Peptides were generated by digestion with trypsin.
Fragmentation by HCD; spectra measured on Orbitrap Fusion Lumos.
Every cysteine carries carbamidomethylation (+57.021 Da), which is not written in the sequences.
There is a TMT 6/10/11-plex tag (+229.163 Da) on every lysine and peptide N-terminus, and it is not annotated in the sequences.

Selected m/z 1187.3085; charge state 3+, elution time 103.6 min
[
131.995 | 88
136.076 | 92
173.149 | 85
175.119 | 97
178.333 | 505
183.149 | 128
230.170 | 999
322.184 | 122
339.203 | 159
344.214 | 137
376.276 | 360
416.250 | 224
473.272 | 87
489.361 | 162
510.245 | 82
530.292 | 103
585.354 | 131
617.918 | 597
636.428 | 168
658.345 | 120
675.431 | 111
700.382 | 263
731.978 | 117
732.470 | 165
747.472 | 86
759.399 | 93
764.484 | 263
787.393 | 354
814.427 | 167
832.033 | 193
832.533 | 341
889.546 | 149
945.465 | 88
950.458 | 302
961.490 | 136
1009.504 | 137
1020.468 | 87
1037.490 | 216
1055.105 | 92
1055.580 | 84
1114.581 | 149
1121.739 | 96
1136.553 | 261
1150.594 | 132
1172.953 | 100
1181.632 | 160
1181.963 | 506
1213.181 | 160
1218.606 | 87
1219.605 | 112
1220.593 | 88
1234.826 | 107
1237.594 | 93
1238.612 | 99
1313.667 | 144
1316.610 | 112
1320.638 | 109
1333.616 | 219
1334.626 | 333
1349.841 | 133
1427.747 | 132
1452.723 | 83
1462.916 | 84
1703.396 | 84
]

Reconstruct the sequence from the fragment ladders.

In neutral form, the 3+ precursor at m/z 1187.3085 has a mass of 3558.904 Da.

y series read C-terminus first; origin at water plus a proton (19.018):
y1 376.276: +357.258 = K(+229.16)
y2 489.361: +113.085 = L/I
y3 636.428: +147.067 = F
y4 764.484: +128.056 = Q
y5 1121.739: +357.255 = K(+229.16)
y6 1234.826: +113.087 = L/I
y7 1349.841: +115.015 = D
y8 1462.916: +113.075 = L/I
From the final y ion to the full peptide (MH+): 2096.99 = a gap of unknown composition

b series, reading in from the N-terminus, initial value a proton (1.007):
b1 416.250: +415.243 = W with the terminal +229.16
b2 473.272: +57.022 = G
b3 530.292: +57.020 = G
b4 658.345: +128.053 = Q
b5 787.393: +129.048 = E
b6 950.458: +163.065 = Y
b7 1037.490: +87.032 = S
b8 1136.553: +99.063 = V
b9 1237.594: +101.041 = T

Joining the ladders at b 1237.594 and y 1462.916: 860.41 = a gap of unknown composition

Reading, N- to C-terminus: WGGQEYSVT[860.41]LDLKQFLK (unresolved stretches are given as masses). L = Leu or Ile.

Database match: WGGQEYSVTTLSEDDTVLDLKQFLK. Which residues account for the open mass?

TLSEDDTV weighs 860.376, for the gap of 860.41.
Peptide mass: 3558.907 Da (calculated).

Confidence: near certain
Marked peaks:
136.076: imm. Y
230.170: intact tag
376.276: y1
416.250: b1
473.272: b2
489.361: y2
530.292: b3
617.918: y6²⁺
636.428: y3
658.345: b4
675.431: y7²⁺
731.978: y8²⁺
747.472: y4-NH3
759.399: a5
764.484: y4
787.393: b5
832.033: y10²⁺
832.533: y10²⁺ isotope
889.546: y11²⁺
950.458: b6
1020.468: b7-NH3
1037.490: b7
1055.105: y14²⁺
1121.739: y5
1136.553: b8
1181.632: precursor-NH3³⁺
1181.963: precursor-NH3³⁺ isotope
1219.605: b9-H2O
1220.593: b9-NH3
1234.826: y6
1237.594: b9
1320.638: b10-H2O
1349.841: y7
1462.916: y8
Further peaks fit a co-eluting peptide: NLQDNFQEDPIQMSMIIYSCLKEER (3+), giving y1 175.119, b3 585.354, b4 700.382, b5 814.427, b6 961.490, y8 1313.667, b9 1333.616